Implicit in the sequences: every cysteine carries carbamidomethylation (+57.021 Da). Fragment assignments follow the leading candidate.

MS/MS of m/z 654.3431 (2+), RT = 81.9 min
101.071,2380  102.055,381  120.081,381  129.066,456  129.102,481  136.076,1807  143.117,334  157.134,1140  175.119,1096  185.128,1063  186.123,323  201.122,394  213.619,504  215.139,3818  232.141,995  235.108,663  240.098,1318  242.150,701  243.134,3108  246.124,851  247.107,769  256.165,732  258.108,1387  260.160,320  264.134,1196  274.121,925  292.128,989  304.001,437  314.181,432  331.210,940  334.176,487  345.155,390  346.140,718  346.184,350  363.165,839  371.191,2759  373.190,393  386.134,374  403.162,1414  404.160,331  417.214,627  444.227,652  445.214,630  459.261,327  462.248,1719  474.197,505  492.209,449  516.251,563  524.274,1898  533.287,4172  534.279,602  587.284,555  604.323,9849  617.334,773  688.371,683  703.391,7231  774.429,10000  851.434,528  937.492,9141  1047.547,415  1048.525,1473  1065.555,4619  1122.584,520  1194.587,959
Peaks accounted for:
- 175.119: y1
- 232.141: y2
- 331.210: y3
- 462.248: y4
- 533.287: y5
- 604.323: y6
- 703.391: y7
- 774.429: y8
- 937.492: y9
- 1065.555: y10
- 1194.587: y11
- 243.134: b2
- 371.191: b3
- 314.181: y3-NH3
- 1048.525: y10-NH3
- 516.251: b4-H2O
- 587.284: b5-H2O
- 215.139: a2
- 235.108: int YA
- 240.098: int EQ-H2O
- 242.150: int AVA
- 258.108: int EQ
- 264.134: int QY-CO
- 274.121: int AAM
- 292.128: int QY
- 334.176: int YAV
- 363.165: int QYA
- 373.190: int VAAM
- 492.209: int EQYA
- 101.071: imm. Q
- 102.055: imm. E
- 136.076: imm. Y
Hits: {"IEQYAVAAMVGR": "very strong, 99%"}
Modifications: none | Formula: C57H94N16O17S | Theoretical neutral mass: 1306.6704 Da | Bond coverage: 11 of 11 | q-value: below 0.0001 | Observed mass: 1306.672 Da | Order not shown by the fragments: none

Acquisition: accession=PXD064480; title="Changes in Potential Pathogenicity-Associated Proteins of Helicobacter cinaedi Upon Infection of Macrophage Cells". The sample was taken from Helicobacter cinaedi CCUG 18818 = ATCC BAA-847. Proteome of Helicobacter cinaedi strain BAA-847 was profiled under standard culture conditions and after 24 h infection of M1-type macrophages derived from donor blood, to find proteins linked to pathogenicity and foam cell formation. Recorded for this sample: strain: ATCC BAA-847. The proteins underwent trypsin digestion. Measurements were performed with Q Exactive HF as the instrument.